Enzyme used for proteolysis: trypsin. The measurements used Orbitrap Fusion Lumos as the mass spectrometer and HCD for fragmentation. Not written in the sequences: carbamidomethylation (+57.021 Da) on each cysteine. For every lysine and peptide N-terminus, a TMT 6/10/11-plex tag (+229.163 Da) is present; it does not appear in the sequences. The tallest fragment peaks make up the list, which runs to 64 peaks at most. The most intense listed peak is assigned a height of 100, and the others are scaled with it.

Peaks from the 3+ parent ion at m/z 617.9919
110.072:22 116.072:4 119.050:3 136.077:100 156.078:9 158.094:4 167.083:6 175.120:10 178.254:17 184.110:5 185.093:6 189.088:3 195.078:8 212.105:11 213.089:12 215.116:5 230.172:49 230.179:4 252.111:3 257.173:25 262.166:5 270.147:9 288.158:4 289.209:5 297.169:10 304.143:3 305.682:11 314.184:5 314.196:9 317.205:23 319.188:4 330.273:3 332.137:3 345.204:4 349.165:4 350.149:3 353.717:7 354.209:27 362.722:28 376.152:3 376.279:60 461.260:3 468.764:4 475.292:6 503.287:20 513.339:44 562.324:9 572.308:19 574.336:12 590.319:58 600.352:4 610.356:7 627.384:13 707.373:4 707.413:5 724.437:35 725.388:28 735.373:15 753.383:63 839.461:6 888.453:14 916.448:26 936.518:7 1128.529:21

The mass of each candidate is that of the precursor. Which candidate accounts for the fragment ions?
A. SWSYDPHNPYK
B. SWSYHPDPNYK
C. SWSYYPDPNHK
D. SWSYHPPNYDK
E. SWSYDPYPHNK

C, SWSYYPDPNHK.

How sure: very strong, 99%
Labelled peaks: 110.072 immonium H, 136.077 immonium Y, 184.110 internal PN-CO, 185.093 internal PD-CO, 212.105 internal PN, 213.089 internal PD, 230.172 cleaved tag, 252.111 internal NH, 257.173 y(2)++, 289.209 a(1), 305.682 y(3)-NH3++, 314.196 y(3)++, 317.205 b(1), 349.165 internal PNH, 354.209 y(4)-NH3++, 362.722 y(4)++, 376.152 internal YPD, 376.279 y(1), 468.764 y(6)++, 475.292 a(2), 503.287 b(2), 513.339 y(2), 562.324 a(3), 572.308 b(3)-H2O, 590.319 b(3), 610.356 y(3)-NH3, 627.384 y(3), 707.413 y(4)-NH3, 724.437 y(4), 725.388 a(4), 735.373 b(4)-H2O, 753.383 b(4), 839.461 y(5), 888.453 a(5), 916.448 b(5), 936.518 y(6), 1128.529 b(7)